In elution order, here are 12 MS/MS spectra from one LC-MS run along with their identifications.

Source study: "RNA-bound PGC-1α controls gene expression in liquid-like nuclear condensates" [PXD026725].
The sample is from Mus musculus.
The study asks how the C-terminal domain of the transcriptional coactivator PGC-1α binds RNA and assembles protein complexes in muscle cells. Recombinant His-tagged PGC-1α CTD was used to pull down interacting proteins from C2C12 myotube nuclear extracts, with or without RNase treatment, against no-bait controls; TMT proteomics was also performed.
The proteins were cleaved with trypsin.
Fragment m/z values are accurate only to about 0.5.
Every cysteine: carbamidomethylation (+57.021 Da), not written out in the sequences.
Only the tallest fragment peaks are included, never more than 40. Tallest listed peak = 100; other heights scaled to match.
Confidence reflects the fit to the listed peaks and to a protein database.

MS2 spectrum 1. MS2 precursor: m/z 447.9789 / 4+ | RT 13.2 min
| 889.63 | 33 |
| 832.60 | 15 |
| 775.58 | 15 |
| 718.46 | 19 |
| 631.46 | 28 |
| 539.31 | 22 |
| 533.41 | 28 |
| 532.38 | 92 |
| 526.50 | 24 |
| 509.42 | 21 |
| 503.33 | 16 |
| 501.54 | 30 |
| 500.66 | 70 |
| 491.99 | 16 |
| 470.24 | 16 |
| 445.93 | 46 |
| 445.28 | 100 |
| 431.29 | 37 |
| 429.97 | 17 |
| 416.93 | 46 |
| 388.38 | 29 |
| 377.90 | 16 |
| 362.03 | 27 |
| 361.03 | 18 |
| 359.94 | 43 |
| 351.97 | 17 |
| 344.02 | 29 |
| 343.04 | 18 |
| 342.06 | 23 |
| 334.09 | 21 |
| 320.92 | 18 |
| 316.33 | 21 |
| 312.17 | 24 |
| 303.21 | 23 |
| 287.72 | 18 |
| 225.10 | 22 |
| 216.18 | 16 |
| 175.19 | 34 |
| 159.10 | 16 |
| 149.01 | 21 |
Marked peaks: {"175.19": "y1", "303.21": "y2", "431.29": "y3", "216.18": "y3^2", "532.38": "y4", "631.46": "y5", "316.33": "y5^2", "718.46": "y6", "359.94": "y6^2", "775.58": "y7", "388.38": "y7^2", "832.60": "y8", "416.93": "y8^2", "889.63": "y9", "445.28": "y9^2", "509.42": "y10^2", "159.10": "b2", "470.24": "b5", "539.31": "b6-18 or b17^3", "533.41": "y4 iso1"}
Proposed sequence: ASSHSSQSQGGGSVTKKR
Estimated probability: 99%
Mods: none | Matched intensity: 57% | Cleavages seen: 12 of 17 | From protein: Prelamin-A/C (Lmna, P48678) | Location: 402-419 | Protein's organism: Mus musculus

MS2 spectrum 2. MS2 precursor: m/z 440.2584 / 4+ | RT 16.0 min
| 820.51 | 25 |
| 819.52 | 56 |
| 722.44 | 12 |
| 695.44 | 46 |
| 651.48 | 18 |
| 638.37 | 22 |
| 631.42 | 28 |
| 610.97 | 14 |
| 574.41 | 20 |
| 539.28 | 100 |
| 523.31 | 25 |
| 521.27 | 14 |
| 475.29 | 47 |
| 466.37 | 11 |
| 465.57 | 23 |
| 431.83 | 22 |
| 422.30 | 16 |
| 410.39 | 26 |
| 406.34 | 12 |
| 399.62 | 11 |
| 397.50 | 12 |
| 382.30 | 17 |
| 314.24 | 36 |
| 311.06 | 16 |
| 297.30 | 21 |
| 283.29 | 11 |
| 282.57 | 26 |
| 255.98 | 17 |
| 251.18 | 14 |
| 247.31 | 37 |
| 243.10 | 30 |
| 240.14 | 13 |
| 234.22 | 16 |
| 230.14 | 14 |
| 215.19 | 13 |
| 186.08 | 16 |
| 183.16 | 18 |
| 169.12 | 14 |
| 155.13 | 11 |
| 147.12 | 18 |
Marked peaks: {"147.12": "y1", "234.22": "y2", "422.30": "y4", "523.31": "y5", "651.48": "y6", "722.44": "y7", "819.52": "y8", "410.39": "y8^2", "610.97": "y12^2", "406.34": "b8^2", "314.24": "b9^3", "475.29": "b14^3", "183.16": "b2-17", "397.50": "b8-18^2", "820.51": "y8 iso1"}
Proposed sequence: KAKPLATTQPAKTSTSK
Estimated probability: 99%
Mods: none | Matched intensity: 38% | Cleavages seen: 10 of 16 | From protein: Microtubule-associated protein 4 (Map4, P27546) | Location: 671-687 | Protein's organism: Mus musculus

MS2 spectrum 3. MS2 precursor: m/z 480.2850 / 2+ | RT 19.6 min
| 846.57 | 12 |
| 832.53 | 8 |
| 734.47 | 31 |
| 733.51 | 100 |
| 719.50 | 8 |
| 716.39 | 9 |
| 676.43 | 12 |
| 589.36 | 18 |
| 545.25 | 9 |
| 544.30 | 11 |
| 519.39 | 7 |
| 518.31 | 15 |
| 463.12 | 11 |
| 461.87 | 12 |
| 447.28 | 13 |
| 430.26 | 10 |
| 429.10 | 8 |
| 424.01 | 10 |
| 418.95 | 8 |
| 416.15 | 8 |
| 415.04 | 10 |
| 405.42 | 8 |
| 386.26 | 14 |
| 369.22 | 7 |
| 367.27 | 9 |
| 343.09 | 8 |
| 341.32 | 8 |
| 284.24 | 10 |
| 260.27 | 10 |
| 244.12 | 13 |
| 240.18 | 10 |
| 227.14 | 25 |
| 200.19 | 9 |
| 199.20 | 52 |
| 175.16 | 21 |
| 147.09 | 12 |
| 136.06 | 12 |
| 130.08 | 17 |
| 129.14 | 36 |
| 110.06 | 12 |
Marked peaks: {"175.16": "y1", "447.28": "y4", "518.31": "y5", "589.36": "y6", "676.43": "y7", "733.51": "y8", "367.27": "y8^2", "846.57": "y9", "424.01": "y9^2", "227.14": "b2", "284.24": "b3", "430.26": "y4-17", "716.39": "y8-17", "199.20": "a2", "734.47": "y8 iso1"}
Proposed sequence: LLGSAASGKR
Estimated probability: 99%
Mods: none | Matched intensity: 56% | Cleavages seen: 7 of 9 | From protein: DNA/RNA-binding protein KIN17 (Kin, Q8K339) | Location: 232-241 | Protein's organism: Mus musculus

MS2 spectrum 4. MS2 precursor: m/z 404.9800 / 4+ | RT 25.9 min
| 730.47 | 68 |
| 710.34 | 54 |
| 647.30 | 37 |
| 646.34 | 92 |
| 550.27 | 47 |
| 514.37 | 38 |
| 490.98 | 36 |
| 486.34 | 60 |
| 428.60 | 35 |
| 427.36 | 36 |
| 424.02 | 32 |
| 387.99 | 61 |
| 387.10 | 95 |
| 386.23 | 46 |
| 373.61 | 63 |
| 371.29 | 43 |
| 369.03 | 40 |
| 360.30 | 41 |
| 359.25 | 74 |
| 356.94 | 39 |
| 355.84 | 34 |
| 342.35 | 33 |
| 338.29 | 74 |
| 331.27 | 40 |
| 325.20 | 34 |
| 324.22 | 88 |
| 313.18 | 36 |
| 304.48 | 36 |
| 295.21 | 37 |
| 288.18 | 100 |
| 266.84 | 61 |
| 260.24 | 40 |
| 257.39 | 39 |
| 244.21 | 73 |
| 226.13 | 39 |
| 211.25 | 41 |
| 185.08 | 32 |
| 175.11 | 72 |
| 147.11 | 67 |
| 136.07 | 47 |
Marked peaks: {"175.11": "y1", "514.37": "y5", "730.47": "y7", "490.98": "y9^2", "427.36": "b4"}
Proposed sequence: VGNRIPHLSEGPKGR
Estimated probability: 99%
Mods: none | Matched intensity: 12% | Cleavages seen: 5 of 14 | From protein: Acyl-CoA-binding domain-containing protein 5 (Acbd5, A0A2I3BQ50) | Location: 399-413 | Protein's organism: Mus musculus

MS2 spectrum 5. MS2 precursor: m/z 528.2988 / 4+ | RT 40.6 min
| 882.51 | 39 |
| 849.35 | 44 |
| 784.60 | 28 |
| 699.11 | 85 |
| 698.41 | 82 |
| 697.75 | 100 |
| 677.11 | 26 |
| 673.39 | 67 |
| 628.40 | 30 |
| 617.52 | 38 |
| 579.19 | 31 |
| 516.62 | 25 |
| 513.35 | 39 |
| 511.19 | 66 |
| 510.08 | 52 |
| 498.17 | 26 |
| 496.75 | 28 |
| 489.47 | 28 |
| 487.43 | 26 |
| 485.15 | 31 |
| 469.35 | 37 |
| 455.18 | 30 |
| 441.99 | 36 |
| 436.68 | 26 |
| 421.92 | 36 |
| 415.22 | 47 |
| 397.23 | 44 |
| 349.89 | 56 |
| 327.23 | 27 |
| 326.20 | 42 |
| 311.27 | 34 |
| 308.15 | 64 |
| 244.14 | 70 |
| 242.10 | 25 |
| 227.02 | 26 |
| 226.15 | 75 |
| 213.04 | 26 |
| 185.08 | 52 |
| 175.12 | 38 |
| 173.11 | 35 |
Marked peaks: {"244.14": "y2", "698.41": "y6", "882.51": "y8", "441.99": "y8^2", "697.75": "y13^2", "415.22": "b4", "226.15": "y2-18", "455.18": "y4-18", "213.04": "b2-18", "498.17": "b5-18"}
Proposed sequence: ETLATSIPKVTSPSPQKTPK
Estimated probability: 90%
Mods: none | Matched intensity: 31% | Cleavages seen: 5 of 19 | From protein: Nascent polypeptide-associated complex subunit alpha, muscle-specific form (Naca, P70670) | Location: 885-904 | Protein's organism: Mus musculus

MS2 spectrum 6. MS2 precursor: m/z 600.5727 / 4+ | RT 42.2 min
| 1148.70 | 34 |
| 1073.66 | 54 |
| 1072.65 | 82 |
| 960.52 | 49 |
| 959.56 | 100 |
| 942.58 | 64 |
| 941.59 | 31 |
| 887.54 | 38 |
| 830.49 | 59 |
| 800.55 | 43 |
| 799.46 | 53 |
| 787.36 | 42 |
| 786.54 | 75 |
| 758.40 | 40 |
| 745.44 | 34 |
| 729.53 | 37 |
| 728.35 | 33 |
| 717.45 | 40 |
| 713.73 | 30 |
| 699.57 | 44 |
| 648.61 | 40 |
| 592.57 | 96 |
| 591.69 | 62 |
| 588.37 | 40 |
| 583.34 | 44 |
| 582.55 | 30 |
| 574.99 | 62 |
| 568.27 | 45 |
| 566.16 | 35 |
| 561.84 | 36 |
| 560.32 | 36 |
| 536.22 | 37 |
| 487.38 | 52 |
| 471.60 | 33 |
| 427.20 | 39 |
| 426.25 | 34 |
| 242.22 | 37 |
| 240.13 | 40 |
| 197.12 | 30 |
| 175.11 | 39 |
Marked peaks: {"175.11": "y1", "487.38": "y4", "699.57": "y6", "786.54": "y7", "1148.70": "y11", "574.99": "y11^2", "648.61": "y12^2", "242.22": "b2", "787.36": "y7 iso1"}
Proposed sequence: KLDETSSGTGKFPAGHSVIQLAR
Estimated probability: 90%
Mods: none | Matched intensity: 23% | Cleavages seen: 7 of 22

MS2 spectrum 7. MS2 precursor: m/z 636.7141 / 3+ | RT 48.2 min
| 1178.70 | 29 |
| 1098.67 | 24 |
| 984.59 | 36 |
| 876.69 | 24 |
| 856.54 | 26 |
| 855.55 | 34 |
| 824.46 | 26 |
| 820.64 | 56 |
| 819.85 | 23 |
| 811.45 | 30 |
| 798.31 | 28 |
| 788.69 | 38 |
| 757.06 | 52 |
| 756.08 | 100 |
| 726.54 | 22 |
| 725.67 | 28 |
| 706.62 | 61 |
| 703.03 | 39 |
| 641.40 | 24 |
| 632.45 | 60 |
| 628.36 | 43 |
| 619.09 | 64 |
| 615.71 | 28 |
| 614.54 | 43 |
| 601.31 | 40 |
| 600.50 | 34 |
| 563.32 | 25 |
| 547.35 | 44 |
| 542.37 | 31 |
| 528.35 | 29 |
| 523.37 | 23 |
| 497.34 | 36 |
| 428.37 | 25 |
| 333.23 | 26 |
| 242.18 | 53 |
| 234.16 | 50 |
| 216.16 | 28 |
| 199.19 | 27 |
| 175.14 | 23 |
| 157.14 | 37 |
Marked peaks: {"234.16": "y2", "333.23": "y3", "600.50": "y6", "855.55": "y8", "984.59": "y9", "706.62": "y13^2", "756.08": "y14^2", "819.85": "y15^2", "547.35": "y15^3", "876.69": "y16^2", "157.14": "b2", "497.34": "b5", "811.45": "b8", "788.69": "b15^2", "216.16": "y2-18", "242.18": "a3", "428.37": "y8^2 or y4-18"}
Proposed sequence: GVLKVGQEIEVRPGIVSK
Estimated probability: 99%
Mods: none | Matched intensity: 46% | Cleavages seen: 10 of 17

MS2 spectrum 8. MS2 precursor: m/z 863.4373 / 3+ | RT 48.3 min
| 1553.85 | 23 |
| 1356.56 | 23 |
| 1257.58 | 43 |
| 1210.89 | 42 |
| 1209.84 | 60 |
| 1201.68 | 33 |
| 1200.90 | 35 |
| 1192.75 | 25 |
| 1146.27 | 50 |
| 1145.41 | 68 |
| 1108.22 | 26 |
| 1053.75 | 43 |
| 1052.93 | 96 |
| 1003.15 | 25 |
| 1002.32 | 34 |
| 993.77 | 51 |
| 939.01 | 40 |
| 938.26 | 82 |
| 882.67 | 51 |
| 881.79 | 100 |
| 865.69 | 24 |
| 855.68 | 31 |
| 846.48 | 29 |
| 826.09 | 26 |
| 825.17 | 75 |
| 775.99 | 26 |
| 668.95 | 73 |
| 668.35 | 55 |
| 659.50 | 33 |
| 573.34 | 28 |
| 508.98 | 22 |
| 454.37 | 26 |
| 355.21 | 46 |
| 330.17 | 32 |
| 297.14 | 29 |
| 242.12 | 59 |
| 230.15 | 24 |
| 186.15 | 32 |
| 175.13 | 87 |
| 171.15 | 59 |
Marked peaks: {"175.13": "y1", "825.17": "y13^2", "881.79": "y14^2", "938.26": "y15^2", "1002.32": "y16^2", "1052.93": "y17^2", "1145.41": "y19^2", "1209.84": "y20^2", "171.15": "b2", "668.35": "y16^3 or y10^2"}
Proposed sequence: AVEGQTQLLVVDKETDEELCRR
Estimated probability: 90%
Mods: only the fixed ones | Matched intensity: 41% | Cleavages seen: 8 of 21 | From protein: Na(+)/H(+) exchange regulatory cofactor NHE-RF2 (Nherf2, Q9JHL1) | Location: 78-99 | Protein's organism: Mus musculus

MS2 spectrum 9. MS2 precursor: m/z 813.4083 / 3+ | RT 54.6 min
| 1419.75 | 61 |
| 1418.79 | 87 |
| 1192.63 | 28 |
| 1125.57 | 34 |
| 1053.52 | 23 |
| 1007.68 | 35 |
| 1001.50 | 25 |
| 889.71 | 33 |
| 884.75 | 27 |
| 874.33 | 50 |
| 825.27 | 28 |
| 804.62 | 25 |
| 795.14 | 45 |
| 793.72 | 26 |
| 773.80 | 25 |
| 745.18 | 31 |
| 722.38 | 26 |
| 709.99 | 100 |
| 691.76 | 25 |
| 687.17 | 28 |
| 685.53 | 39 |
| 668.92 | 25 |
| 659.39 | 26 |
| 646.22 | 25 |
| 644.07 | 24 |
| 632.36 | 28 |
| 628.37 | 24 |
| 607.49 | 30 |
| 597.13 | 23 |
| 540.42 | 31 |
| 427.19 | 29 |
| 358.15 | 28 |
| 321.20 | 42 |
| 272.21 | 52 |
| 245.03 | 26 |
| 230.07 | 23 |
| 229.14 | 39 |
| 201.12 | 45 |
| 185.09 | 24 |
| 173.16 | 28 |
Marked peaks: {"272.21": "y2", "1007.68": "y8", "1192.63": "y10", "597.13": "y10^2", "1418.79": "y12", "709.99": "y12^2", "884.75": "y15^2", "229.14": "b2", "358.15": "b3", "201.12": "a2", "1419.75": "y12 iso1"}
Proposed sequence: IDELSLYSVPEGQSKYVEEPR
Estimated probability: 90%
Mods: none | Matched intensity: 38% | Cleavages seen: 7 of 20 | From protein: MICOS complex subunit Mic26 (Apoo, Q9DCZ4) | Location: 37-57 | Protein's organism: Mus musculus

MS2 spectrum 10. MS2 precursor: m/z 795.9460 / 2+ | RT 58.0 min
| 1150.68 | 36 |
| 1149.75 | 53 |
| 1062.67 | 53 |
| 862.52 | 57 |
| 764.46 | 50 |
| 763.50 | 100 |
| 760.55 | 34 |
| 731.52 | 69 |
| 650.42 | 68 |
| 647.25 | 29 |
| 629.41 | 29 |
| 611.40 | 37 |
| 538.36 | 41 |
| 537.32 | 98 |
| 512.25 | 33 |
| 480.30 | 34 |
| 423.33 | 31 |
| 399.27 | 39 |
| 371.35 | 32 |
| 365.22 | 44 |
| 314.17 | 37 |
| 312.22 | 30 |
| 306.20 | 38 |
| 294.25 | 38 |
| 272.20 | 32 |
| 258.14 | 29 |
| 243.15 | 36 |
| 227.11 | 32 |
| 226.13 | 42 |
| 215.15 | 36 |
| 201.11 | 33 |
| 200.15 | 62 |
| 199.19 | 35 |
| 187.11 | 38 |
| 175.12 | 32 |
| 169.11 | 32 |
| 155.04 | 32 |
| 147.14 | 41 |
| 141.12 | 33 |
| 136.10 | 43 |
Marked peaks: {"147.14": "y1", "294.25": "y2", "365.22": "y3", "480.30": "y4", "537.32": "y5", "650.42": "y6", "763.50": "y7", "862.52": "y8", "1062.67": "y10", "1149.75": "y11", "760.55": "y14^2", "200.15": "b2", "314.17": "b3", "512.25": "b5-17", "538.36": "y5 iso1", "764.46": "y7 iso1", "1150.68": "y11 iso1"}
Proposed sequence: AKNQSSLVLIGDAFK
Estimated probability: 99%
Mods: none | Matched intensity: 52% | Cleavages seen: 13 of 14 | From protein: Myomesin 2 (Myom2, Q14BI5) | Location: 1097-1111 | Protein's organism: Mus musculus

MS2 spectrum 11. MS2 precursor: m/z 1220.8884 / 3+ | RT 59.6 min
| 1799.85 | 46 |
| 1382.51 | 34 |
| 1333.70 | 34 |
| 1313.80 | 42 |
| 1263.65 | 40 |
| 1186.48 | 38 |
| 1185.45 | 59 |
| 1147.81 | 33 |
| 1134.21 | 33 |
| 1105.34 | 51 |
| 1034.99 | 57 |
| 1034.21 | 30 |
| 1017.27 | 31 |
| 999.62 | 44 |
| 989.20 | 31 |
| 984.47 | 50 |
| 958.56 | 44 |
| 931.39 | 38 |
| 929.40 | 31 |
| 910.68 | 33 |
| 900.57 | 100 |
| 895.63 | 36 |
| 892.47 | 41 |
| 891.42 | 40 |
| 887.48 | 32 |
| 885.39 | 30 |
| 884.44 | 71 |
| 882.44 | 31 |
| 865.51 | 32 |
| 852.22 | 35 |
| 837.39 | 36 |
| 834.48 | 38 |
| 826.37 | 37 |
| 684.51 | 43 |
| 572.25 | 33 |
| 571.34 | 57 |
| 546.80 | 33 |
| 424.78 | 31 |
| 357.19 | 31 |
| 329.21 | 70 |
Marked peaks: {"329.21": "y3", "571.34": "y5", "684.51": "y6", "884.44": "y8", "999.62": "y9", "1185.45": "y10", "1313.80": "y12", "852.22": "y17^2", "1799.85": "y18", "900.57": "y18^2", "834.48": "b7", "931.39": "b18^2", "885.39": "y8 iso1", "1186.48": "y10 iso1"}
Proposed sequence: TEETEEDAAVDSIGAETLPGTGSSGAWDEAIQNPGR
Estimated probability: 90%
Mods: none | Matched intensity: 43% | Cleavages seen: 10 of 35 | From protein: Collagen alpha-1(XVIII) chain (Col18a1, P39061) | Location: 745-780 | Protein's organism: Mus musculus

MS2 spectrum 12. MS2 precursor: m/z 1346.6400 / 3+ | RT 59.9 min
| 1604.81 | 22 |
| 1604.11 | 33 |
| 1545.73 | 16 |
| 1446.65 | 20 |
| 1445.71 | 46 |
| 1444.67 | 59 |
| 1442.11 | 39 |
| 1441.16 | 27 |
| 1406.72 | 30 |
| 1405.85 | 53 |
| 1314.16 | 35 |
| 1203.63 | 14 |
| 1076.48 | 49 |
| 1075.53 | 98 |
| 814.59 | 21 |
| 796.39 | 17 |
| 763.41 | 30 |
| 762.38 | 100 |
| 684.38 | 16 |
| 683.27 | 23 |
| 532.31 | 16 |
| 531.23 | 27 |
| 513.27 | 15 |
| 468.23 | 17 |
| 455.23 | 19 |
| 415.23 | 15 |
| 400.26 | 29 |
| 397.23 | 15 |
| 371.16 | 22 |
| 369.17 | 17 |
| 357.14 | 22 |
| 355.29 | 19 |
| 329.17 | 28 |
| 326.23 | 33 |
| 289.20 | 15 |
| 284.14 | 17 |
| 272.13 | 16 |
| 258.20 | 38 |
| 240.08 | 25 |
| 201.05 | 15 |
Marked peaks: {"762.38": "y7", "1075.53": "y10", "1203.63": "y11", "1444.67": "y14", "1545.73": "y15", "1405.85": "y26^2", "1441.16": "y27^2", "1604.11": "y30^2", "272.13": "b3", "531.23": "b5", "513.27": "b5-18", "1604.81": "b16-18", "400.26": "b4 or y4-18", "763.41": "y7 iso1", "1076.48": "y10 iso1", "1445.71": "y14 iso1"}
Proposed sequence: AAEQMSTLPIDAPSPLENLEQKETPGSQPSEPCSGVSR
Estimated probability: 90%
Mods: only the fixed ones | Matched intensity: 54% | Cleavages seen: 10 of 37 | From protein: Microtubule-associated protein 4 (Map4, P27546) | Location: 604-641 | Protein's organism: Mus musculus